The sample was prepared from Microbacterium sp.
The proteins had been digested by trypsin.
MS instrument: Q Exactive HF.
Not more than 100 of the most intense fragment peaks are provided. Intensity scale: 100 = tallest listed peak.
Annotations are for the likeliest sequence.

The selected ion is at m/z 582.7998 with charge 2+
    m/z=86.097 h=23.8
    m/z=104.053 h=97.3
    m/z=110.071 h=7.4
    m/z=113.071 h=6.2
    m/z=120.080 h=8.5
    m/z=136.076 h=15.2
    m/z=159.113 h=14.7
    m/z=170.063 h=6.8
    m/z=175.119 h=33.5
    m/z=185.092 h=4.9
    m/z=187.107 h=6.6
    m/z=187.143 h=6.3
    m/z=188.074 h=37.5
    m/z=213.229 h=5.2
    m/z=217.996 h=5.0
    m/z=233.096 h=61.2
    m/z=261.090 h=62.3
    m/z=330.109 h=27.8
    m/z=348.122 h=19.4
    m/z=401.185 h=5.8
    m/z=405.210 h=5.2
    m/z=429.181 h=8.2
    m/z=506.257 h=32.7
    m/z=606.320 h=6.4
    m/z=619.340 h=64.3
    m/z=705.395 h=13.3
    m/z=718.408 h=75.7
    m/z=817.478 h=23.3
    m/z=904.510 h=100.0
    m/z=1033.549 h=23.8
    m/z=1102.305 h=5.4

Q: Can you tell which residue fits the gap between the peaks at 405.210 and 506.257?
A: They sit 101.047 apart, and that matches threonine (T) (residue mass 101.048).

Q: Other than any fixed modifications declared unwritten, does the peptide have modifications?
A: Modifications to report: none.

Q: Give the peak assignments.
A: y1+ at 175.119, y3+ at 405.210, y4+ at 506.257, y5+ at 619.340, y6+ at 718.408, y7+ at 817.478, y8+ at 904.510, y9+ at 1033.549, b2+ at 261.090, b3+ at 348.122, b3-H2O+ at 330.109, b4-H2O+ at 429.181, a2+ at 233.096, internal-SV-CO at 159.113, internal-SV at 187.107, Imm-L/I at 86.097, Imm-M at 104.053

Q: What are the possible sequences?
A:
  MESVVLTTER (0.99)